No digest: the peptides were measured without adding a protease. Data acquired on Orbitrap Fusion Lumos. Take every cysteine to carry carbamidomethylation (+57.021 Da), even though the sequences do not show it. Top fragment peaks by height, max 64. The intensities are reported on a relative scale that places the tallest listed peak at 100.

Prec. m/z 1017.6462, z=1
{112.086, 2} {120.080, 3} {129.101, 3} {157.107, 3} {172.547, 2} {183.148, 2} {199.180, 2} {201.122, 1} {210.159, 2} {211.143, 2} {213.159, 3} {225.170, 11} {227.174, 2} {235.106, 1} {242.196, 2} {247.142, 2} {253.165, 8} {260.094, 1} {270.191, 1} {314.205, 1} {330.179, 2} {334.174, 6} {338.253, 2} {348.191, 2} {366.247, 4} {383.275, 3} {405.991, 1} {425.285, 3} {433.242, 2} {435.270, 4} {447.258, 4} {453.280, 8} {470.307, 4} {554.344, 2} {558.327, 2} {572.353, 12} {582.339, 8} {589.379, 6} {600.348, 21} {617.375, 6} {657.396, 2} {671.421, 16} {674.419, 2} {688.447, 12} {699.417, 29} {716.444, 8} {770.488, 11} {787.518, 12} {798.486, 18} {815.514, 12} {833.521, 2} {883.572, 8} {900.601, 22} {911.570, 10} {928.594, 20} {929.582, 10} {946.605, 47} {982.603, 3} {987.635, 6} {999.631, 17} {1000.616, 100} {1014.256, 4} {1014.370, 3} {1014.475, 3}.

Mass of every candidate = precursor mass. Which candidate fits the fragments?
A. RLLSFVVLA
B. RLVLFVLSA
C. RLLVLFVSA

A, sequence RLLSFVVLA. The counts of b and y ions that match are 7 for A, 2 for B and 3 for C.

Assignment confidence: near certain, 99%
Ion assignments: 270.191 b2; 383.275 b3; 470.307 b4; 617.375 b5; 716.444 b6; 815.514 b7; 928.594 b8; 453.280 b4-NH3; 600.348 b5-NH3; 699.417 b6-NH3; 798.486 b7-NH3; 911.570 b8-NH3; 242.196 a2; 589.379 a5; 688.447 a6; 787.518 a7; 900.601 a8; 999.631 p-H2O; 1000.616 p-NH3; 199.180 int LL-CO; 201.122 int LS; 213.159 int VL; 227.174 int LL; 235.106 int SF; 247.142 int FV; 314.205 int LLS; 330.179 int LSF-H2O; 334.174 int SFV; 348.191 int LSF; 433.242 int SFVV; 447.258 int LSFV; 112.086 imm(R-NH3); 120.080 imm(F)